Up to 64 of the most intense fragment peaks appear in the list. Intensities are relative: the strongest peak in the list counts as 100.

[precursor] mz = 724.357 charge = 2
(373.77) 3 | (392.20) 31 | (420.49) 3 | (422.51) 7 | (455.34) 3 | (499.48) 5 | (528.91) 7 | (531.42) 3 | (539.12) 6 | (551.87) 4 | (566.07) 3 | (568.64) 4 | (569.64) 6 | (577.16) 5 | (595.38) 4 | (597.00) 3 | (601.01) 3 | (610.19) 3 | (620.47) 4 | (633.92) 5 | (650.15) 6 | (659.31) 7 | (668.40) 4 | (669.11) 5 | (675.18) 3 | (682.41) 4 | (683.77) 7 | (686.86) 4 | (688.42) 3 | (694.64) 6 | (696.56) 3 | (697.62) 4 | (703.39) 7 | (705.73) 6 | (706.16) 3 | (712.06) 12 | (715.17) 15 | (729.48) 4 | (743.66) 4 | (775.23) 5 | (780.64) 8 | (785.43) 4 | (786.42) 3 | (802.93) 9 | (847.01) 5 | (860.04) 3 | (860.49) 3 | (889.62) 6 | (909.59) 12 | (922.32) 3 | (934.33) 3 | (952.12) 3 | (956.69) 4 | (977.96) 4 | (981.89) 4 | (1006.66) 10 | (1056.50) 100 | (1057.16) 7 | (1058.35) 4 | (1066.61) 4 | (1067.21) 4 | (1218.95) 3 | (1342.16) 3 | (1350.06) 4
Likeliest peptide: [TMTpro]-DVNFEFPEF
P(correct): 95%
Chemical formula: C63[13C]7H95N11[15N]2O20
Calculated monoisotopic mass: 1446.6992 Da
Bond coverage: 3 of 8
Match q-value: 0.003
Protein: Small ribosomal subunit protein eS7 (Rps7, P62082)
Residues: 184-192
Organism: Mus musculus
Peptide ends: one end was not made by the enzyme
Order not fixed by the main ion series: D1-F4, P7-F9
Fragment assignments: y4 at 539.12 | y5 at 668.40 | b5 at 909.59 | b6 at 1056.50 | y3 or a1 at 392.20 | prec-18^2 at 715.17

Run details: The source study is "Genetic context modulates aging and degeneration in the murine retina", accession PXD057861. Species of origin: Mus musculus. Conditions of this sample: material: retina; mixed conditions: nine mouse strains at 4, 12 and 18 months, both sexes, plus pooled carrier channel. The peptides result from digestion with trypsin. The mass spectrometer used was Orbitrap Eclipse, with CID as the fragmentation method. Expect fragment mass errors of up to 0.5 m/z.